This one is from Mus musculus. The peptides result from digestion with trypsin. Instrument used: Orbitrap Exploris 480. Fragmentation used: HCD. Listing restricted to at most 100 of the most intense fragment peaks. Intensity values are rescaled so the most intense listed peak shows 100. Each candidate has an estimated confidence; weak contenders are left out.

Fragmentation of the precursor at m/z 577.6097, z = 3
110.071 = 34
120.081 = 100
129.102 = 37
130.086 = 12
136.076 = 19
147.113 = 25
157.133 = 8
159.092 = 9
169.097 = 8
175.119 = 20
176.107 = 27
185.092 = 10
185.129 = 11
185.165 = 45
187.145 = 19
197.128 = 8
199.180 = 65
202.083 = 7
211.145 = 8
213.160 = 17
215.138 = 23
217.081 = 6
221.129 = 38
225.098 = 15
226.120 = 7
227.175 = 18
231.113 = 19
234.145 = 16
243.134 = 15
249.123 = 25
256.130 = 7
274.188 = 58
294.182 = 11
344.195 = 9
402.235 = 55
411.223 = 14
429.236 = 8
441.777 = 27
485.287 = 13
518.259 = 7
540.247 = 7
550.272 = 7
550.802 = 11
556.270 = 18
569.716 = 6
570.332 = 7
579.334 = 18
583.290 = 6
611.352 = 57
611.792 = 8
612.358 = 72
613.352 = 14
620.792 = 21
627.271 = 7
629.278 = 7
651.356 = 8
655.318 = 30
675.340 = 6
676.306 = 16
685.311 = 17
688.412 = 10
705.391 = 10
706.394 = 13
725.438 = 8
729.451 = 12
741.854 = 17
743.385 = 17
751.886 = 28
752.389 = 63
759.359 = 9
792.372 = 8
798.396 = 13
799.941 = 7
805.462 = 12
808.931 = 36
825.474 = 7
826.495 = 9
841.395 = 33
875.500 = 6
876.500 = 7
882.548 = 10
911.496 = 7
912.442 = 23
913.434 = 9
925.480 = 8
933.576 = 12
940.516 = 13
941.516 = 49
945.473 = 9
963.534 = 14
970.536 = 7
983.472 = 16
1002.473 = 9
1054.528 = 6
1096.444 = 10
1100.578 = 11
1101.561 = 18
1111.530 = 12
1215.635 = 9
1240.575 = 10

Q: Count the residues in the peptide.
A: Length: 15 residues.

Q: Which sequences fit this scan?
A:
1) FTLEEGAAAWHEDVR - 0.99

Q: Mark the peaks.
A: 175.12 y1 +R | 274.19 y2 +V | 518.26 y4 +ED | 655.32 y5 +H | 841.40 y6 +W | 912.44 y7 +A | 983.47 y8 +A | 1111.53 y10 +GA | 556.27 y10²⁺ | 1240.58 y11 +E | 620.79 y11²⁺ | 685.31 y12²⁺ +E | 741.85 y13²⁺ +L | 792.37 y14²⁺ +T | 249.12 b2 +FT | 611.79 y11-H2O²⁺ | 676.31 y12-H2O²⁺ | 231.11 b2-H2O | 344.20 b3-H2O | 221.13 a2 | 110.07 imm. H | 120.08 imm. F | 159.09 imm. W

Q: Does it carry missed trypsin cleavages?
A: The peptide contains none.